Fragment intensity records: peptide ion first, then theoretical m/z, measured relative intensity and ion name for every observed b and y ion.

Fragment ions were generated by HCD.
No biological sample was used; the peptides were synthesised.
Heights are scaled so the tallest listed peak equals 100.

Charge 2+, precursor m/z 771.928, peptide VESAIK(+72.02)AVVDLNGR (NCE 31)
175.119 8 y(1)
229.118 29 b(2)
232.140 6 y(2)
316.150 18 b(3)
346.183 10 y(3)
387.187 17 b(4)
459.267 30 y(4)
500.271 7 b(5)
522.296 4 y(9)++
574.294 19 y(5)
578.838 3 y(10)++
599.340 1 b(11)++
614.356 3 y(11)++
656.361 1 b(12)++
657.872 1 y(12)++
673.363 33 y(6)
700.388 2 b(6)
772.431 100 y(7)
843.468 79 y(8)
870.493 2 b(8)
969.562 1 b(9)
1043.584 62 y(9)
1156.668 18 y(10)
1197.672 1 b(11)
1227.706 5 y(11)
1314.738 10 y(12)
1443.780 1 y(13)

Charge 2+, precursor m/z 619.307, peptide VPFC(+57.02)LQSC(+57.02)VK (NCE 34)
147.113 22 y(1)
197.128 23 b(2)
246.181 6 y(2)
406.212 11 y(3)
447.712 5 y(7)++
493.244 29 y(4)
521.246 6 y(8)++
569.773 90 y(9)++
617.312 4 b(5)
621.302 31 y(5)
734.387 39 y(6)
894.417 100 y(7)
1041.486 81 y(8)
1138.538 21 y(9)

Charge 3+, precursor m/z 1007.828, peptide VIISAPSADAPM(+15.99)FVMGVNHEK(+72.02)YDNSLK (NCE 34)
147.113 18 y(1)
213.160 100 b(2)
260.197 6 y(2)
326.244 22 b(3)
347.229 19 y(3)
461.272 25 y(4)
576.299 16 y(5)
660.315 23 y(10)++
739.362 13 y(6)
853.414 7 y(14)++
939.478 19 y(7)
1048.993 25 y(17)++
1068.521 9 y(8)
1084.511 10 y(18)++
1142.025 7 y(19)++
1269.586 15 y(22)++
1319.623 26 y(10)
1475.713 29 y(12)
1606.753 23 y(13)

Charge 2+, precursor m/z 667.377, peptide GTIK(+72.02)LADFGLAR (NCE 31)
159.076 7 b(2)
175.119 32 y(1)
246.156 8 y(2)
272.160 7 b(3)
359.240 2 y(3)
375.201 1 y(7)++
416.262 15 y(4)
472.277 17 b(4)
531.801 8 y(9)++
563.330 47 y(5)
580.322 1 b(11)++
585.361 2 b(5)
588.343 4 y(10)++
656.398 1 b(6)
678.357 30 y(6)
749.394 100 y(7)
771.425 1 b(7)
862.478 100 y(8)
918.493 1 b(8)
975.515 1 b(9)
1062.594 46 y(9)
1088.599 1 b(10)
1175.678 6 y(10)

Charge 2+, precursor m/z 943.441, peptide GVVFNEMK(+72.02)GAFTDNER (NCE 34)
157.097 15 b(2)
175.119 37 y(1)
256.166 26 b(3)
418.204 31 y(3)
533.231 9 y(4)
634.279 12 y(5)
646.320 7 b(6)
781.348 29 y(6)
852.385 15 y(7)
909.406 100 y(8)
1109.522 54 y(9)
1240.563 35 y(10)
1369.605 21 y(11)
1483.648 22 y(12)
1630.717 13 y(13)

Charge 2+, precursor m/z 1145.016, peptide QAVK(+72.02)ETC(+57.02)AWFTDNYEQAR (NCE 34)
175.119 22 y(1)
200.103 37 b(2)
246.156 14 y(2)
299.171 50 b(3)
374.215 25 y(3)
499.287 9 b(4)
503.257 16 y(4)
666.321 10 y(5)
780.363 74 y(6)
895.390 27 y(7)
996.438 63 y(8)
1143.506 100 y(9)
1329.586 64 y(10)
1400.623 45 y(11)

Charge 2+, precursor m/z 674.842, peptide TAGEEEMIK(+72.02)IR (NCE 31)
173.092 80 b(2)
175.119 100 y(1)
230.114 57 b(3)
288.203 37 y(2)
359.156 15 b(4)
488.199 10 b(5)
488.319 64 y(3)
495.768 2 y(7)++
601.403 61 y(4)
617.241 2 b(6)
624.319 6 y(10)++
732.444 55 y(5)
748.282 1 b(7)
861.366 1 b(8)
861.486 69 y(6)
990.529 65 y(7)
1119.571 14 y(8)
1176.593 89 y(9)